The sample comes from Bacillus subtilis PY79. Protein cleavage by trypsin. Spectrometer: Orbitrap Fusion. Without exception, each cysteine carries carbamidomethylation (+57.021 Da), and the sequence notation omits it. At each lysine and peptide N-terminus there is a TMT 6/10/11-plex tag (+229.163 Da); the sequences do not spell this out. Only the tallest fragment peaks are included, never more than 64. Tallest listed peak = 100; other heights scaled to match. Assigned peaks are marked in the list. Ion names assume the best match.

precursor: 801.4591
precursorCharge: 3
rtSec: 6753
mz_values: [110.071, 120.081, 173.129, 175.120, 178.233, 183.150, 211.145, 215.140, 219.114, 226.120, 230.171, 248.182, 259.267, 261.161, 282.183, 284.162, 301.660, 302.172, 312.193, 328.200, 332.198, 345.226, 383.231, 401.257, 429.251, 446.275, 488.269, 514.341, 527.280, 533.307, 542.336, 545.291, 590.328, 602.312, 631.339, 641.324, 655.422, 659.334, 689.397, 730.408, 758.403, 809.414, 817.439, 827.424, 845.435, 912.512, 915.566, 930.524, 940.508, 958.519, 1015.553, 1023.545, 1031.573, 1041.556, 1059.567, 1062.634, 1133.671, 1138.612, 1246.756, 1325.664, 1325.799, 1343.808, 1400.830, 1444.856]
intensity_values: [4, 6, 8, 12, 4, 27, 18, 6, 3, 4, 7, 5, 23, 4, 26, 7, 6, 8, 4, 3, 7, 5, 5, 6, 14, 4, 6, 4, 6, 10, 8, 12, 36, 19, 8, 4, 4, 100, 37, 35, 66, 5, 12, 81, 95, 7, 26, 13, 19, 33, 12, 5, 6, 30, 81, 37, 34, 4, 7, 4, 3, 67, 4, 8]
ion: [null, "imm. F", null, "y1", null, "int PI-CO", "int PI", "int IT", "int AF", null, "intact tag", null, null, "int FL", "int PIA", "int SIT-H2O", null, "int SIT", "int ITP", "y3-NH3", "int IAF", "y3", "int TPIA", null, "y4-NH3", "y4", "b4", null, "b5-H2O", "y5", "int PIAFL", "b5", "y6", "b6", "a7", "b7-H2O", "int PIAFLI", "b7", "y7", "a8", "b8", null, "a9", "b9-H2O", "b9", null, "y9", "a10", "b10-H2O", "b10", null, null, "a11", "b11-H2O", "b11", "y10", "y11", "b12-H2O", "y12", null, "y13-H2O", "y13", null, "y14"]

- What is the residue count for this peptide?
  24 amino acid residues.

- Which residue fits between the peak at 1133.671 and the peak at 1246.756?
  The two peaks differ by 113.085; this matches leucine or isoleucine (L/I), residue mass 113.084.

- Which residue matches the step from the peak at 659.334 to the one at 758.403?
  A difference of 99.069 is observed; it matches valine (V), residue mass 99.068.

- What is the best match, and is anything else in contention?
  GGGSGGGVSITPIAFLIVGSTGIR
Reliability: 99%

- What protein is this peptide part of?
  Uncharacterized spore protein YtfJ (ytfJ, O34806), residues 78 to 101.

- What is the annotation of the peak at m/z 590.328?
  That's y6 at m/z 590.328, in other words the last 6 residues (GSTGIR), charge 1+.

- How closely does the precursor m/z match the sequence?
  m/z (calc) = 801.4583; error = +0.9 ppm.